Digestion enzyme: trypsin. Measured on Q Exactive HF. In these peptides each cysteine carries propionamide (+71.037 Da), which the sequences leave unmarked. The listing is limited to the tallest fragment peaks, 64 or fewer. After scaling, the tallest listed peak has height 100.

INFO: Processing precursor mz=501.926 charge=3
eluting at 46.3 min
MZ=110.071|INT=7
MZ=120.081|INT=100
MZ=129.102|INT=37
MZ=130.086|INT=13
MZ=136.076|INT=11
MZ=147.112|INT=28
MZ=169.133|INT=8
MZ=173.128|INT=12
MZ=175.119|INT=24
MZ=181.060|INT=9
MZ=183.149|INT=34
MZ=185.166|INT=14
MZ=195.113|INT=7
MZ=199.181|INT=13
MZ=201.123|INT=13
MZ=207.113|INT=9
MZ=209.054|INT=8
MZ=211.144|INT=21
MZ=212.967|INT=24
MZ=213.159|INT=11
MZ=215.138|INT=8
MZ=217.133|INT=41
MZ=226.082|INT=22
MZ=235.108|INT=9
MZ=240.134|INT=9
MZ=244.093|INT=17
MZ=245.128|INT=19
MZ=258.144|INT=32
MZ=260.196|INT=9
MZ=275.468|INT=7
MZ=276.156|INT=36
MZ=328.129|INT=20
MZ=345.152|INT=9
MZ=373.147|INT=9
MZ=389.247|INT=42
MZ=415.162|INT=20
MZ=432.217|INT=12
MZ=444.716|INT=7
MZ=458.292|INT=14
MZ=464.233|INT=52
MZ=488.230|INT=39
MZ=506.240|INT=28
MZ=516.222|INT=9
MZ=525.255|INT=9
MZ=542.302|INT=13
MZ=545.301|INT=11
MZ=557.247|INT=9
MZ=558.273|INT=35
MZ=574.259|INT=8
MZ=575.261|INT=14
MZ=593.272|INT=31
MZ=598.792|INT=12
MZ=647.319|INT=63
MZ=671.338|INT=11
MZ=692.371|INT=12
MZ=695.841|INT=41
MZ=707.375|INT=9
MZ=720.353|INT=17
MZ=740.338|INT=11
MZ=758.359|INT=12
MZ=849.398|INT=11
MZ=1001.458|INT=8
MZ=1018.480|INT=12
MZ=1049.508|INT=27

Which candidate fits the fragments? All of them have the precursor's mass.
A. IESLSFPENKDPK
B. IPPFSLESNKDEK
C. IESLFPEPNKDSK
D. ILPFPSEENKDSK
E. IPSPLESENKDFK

B - IPPFSLESNKDEK. Matched b and y ions stand at 2 for A, 11 for B, 2 for C, 4 for D and 4 for E.

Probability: 0.99
Assigned peaks: 120.08 imm. F; 129.10 y1-H2O; 130.09 y1-NH3; 147.11 y1; 183.15 a2; 211.14 b2; 258.14 y2-H2O; 276.16 y2; 464.23 y12(3+); 525.26 y9(2+); 542.30 b5; 598.79 y10(2+); 647.32 y11(2+); 671.34 int(PPFSLE); 695.84 y12(2+); 720.35 y6; 849.40 y7; 1049.51 y9